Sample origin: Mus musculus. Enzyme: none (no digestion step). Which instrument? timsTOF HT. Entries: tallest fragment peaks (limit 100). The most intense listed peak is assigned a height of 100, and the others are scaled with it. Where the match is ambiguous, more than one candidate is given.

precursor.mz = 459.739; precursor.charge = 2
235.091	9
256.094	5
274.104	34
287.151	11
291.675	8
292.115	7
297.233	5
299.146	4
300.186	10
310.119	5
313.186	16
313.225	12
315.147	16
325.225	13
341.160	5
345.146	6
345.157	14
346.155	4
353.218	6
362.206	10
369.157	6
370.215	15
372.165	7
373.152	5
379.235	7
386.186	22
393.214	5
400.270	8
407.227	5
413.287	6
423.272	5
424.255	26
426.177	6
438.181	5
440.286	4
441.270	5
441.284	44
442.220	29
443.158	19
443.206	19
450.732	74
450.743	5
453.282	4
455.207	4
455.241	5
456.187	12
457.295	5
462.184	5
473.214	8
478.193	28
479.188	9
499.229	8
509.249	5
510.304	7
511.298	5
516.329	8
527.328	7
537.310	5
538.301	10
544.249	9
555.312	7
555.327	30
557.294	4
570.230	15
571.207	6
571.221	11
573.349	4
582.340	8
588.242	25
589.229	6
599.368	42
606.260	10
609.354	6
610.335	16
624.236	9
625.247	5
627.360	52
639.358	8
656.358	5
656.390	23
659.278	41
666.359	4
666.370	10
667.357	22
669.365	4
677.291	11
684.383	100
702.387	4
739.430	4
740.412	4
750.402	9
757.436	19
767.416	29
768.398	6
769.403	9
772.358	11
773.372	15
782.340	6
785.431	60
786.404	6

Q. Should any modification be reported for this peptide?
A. No, none.

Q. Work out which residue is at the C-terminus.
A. Aspartate (D).

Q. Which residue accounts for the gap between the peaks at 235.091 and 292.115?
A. gap=57.024; residue=glycine (G); residue mass=57.021

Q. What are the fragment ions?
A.
y2+ +TD 235.091
y3+ +G 292.115
y4+ +W 478.193
y5+ +Q 606.260
y6+ +A 677.291
b3+ +KIA 313.225
b4+ +Q 441.284
b5+ +W 627.360
b6+ +G 684.383
b7+ +T 785.431
b7++ 393.214
y3-H2O+ 274.104
y5-H2O+ 588.242
y5-NH3+ 589.229
y6-H2O+ 659.278
y7-H2O+ 772.358
b4-H2O+ 423.272
b4-NH3+ 424.255
b5-H2O+ 609.354
b5-NH3+ 610.335
b6-H2O+ 666.370
b6-NH3+ 667.357
b7-H2O+ 767.416
b7-NH3+ 768.398
a4+ 413.287
a5+ 599.368
a6+ 656.390
a7+ 757.436
parent-H2O++ 450.732
QW-CO internal 287.151
IAQ internal 313.186
QW internal 315.147
WGT internal 345.157
QWG internal 372.165
AQWG internal 443.206
QWGT internal 473.214

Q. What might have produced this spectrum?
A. KIAQWGTD (99%)